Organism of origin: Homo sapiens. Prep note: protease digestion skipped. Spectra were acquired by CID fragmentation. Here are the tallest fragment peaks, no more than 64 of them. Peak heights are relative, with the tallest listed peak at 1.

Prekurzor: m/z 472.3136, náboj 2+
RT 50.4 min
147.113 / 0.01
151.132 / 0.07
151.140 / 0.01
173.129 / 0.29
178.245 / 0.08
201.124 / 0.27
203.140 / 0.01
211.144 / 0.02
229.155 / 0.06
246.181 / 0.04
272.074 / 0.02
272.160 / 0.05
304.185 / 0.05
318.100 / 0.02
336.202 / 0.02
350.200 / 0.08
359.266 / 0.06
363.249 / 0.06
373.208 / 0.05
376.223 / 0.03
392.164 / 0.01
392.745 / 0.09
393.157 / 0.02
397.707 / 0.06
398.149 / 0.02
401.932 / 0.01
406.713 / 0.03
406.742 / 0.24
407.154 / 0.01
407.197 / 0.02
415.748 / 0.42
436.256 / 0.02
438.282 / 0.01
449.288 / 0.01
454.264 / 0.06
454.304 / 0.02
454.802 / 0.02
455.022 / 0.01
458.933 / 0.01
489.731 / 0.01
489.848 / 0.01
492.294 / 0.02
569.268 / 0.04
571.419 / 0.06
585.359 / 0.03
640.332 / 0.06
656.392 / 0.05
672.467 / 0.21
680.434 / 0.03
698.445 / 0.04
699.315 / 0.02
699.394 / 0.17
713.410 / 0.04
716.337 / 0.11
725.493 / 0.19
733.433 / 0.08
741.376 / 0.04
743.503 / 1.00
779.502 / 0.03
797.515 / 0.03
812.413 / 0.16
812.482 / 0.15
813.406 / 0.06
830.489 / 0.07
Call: SLATVILVK
Est. probability: 0.99
PTMs: none
Monoisotopic mass: 942.6114 Da
Intensity explained: 51%
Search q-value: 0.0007
From protein: Calcium/calmodulin-dependent protein kinase kinase 2 (CAMKK2, Q96RR4)
Neutral mass: 942.613 Da
What each peak is:
147.113 → y1
173.129 → a2
201.124 → b2
229.155 → y2-NH3
246.181 → y2
272.160 → b3
359.266 → y3
363.249 → y7-H2O(2+)
373.208 → b4
454.264 → b5-H2O
571.419 → y5
585.359 → b6
672.467 → y6
680.434 → b7-H2O
698.445 → b7
725.493 → y7-H2O
743.503 → y7
779.502 → b8-H2O
797.515 → b8
Apparently also in the isolation window: IPARFAGVL (2+, m/z 472.29): b2 211.144, b4 438.282, b6 656.392, b7 713.410, y7 733.433, b8 812.482, y8 830.489